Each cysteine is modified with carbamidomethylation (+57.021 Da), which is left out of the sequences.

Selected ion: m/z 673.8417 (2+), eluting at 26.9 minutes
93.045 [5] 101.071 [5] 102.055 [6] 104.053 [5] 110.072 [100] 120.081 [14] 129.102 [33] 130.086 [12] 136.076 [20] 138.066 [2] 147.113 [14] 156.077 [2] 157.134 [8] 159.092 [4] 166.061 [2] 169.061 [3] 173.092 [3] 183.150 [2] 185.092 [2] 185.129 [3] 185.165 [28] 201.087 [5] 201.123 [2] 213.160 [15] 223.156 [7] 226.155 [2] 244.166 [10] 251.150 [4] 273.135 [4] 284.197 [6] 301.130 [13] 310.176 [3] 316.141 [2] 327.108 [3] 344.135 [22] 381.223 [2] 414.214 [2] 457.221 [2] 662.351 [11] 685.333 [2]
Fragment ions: 110.07 is H immonium, 129.10 is y1-H2O, 130.09 is y1-NH3, 136.08 is Y immonium, 147.11 is y1, 185.09 is int. PS, 223.16 is int. HI-CO, 251.15 is int. HI, 310.18 is y2, 316.14 is a2, 344.14 is b2, 457.22 is b3, 662.35 is y6, 685.33 is b5
Best hit: (+43.01)-YHILDPPSAYK
Match confidence: 0.85
Next best: other (0.15)
Molecular formula: C63H91N15O18; Precursor mass error: +1.6 ppm; Intensity explained: 60%; Measured neutral mass: 1345.669 Da; Order taken from the database: Y1-H2, L4-D5, P6-A9

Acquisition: Sample details: organism: Vibrio anguillarum. The enzyme used for digestion was trypsin. Spectra from Q Exactive, fragmentation method HCD.